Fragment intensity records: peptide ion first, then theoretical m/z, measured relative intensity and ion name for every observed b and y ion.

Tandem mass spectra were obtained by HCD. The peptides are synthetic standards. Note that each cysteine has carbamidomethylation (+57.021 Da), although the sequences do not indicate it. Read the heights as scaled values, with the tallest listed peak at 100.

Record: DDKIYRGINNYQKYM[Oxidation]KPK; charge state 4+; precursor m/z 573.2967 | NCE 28
147.113 27 [y1]
231.061 14 [b2]
244.166 24 [y2]
341.683 7 [y5^2]
405.731 10 [y6^2]
472.240 9 [b4]
519.296 13 [y4]
551.292 12 [y8^2]
591.297 10 [b14^3]
595.302 39 [b10^2]
606.982 65 [y14^3]
644.677 100 [y15^3]
676.833 16 [b11^2]
682.359 50 [y5]
683.007 24 [b16^3]
687.375 66 [y16^3]
725.717 23 [y17^3]
740.863 13 [b12^2]
810.454 30 [y6]

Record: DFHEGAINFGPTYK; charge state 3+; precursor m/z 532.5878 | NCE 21
147.113 5 [y1]
254.642 15 [y4^2]
263.103 1 [b2]
283.153 6 [y5^2]
293.616 1 [b5^2]
310.176 7 [y2]
329.135 7 [b6^2]
356.687 30 [y6^2]
385.677 14 [b7^2]
400.162 3 [b3]
411.224 3 [y3]
413.708 39 [y7^2]
442.698 35 [b8^2]
470.250 8 [y8^2]
508.277 57 [y4]
516.233 21 [b9^2]
529.204 3 [b4]
544.743 8 [b10^2]
565.298 100 [y5]
586.226 4 [b5]
593.270 1 [b11^2]
598.801 1 [y11^2]
643.794 1 [b12^2]
657.263 94 [b6]
667.330 1 [y12^2]
712.366 54 [y6]
725.325 1 [b13^2]
770.347 36 [b7]
826.409 37 [y7]
884.390 31 [b8]
939.493 1 [y8]
1031.458 1 [b9]
1088.480 1 [b10]

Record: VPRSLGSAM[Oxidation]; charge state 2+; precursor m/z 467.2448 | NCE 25
166.053 100 [y1]
197.128 2 [b2]
237.090 26 [y2]
305.687 1 [b6^2]
324.122 5 [y3]
349.203 1 [b7^2]
353.230 3 [b3]
381.144 5 [y4]
384.722 5 [b8^2]
417.711 40 [y8^2]
440.262 2 [b4]
494.228 1 [y5]
553.346 13 [b5]
581.260 1 [y6]
610.367 12 [b6]
697.399 23 [b7]
737.361 6 [y7]
768.436 76 [b8]
834.414 19 [y8]

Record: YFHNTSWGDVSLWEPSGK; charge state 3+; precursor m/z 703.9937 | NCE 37
147.113 4 [y1]
204.134 13 [y2]
291.166 15 [y3]
311.139 1 [b2]
388.219 100 [y4]
408.716 1 [y7^2]
448.198 16 [b3]
468.704 1 [b7^2]
497.214 1 [b8^2]
517.262 10 [y5]
554.728 2 [b9^2]
562.241 7 [b4]
604.262 1 [b10^2]
663.289 6 [b5]
703.341 19 [y6]
750.321 7 [b6]
816.425 5 [y7]
903.457 10 [y8]
936.400 2 [b7]
993.421 2 [b8]
1002.525 1 [y9]
1108.448 9 [b9]
1117.552 1 [y10]
1174.574 1 [y11]
1207.517 1 [b10]
1294.549 1 [b11]

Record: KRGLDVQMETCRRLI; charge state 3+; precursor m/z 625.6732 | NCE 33
132.102 14 [y1]
285.203 15 [b2]
285.672 7 [b5^2]
335.206 7 [b6^2]
399.235 15 [b7^2]
401.287 5 [y3]
409.737 29 [y6^2]
464.755 8 [b8^2]
529.277 8 [b9^2]
570.336 67 [b5]
603.808 12 [y9^2]
653.342 100 [y10^2]
669.404 14 [b6]
710.855 7 [y11^2]
795.908 65 [y13^2]
797.463 13 [b7]
928.503 6 [b8]
1057.546 8 [b9]

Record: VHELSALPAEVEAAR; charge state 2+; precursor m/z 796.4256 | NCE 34
175.119 14 [y1]
237.135 100 [b2]
246.156 2 [y2]
317.193 11 [y3]
366.177 90 [b3]
421.722 1 [y8^2]
446.236 3 [y4]
479.261 12 [b4]
545.304 10 [y5]
566.293 5 [b5]
637.330 15 [b6]
638.333 2 [b12^2]
674.347 2 [y6]
745.384 3 [y7]
746.891 9 [y14^2]
750.414 8 [b7]
842.437 81 [y8]
955.521 20 [y9]
1026.558 20 [y10]
1047.547 1 [b10]
1113.590 41 [y11]
1226.674 36 [y12]
1355.717 47 [y13]
1492.775 1 [y14]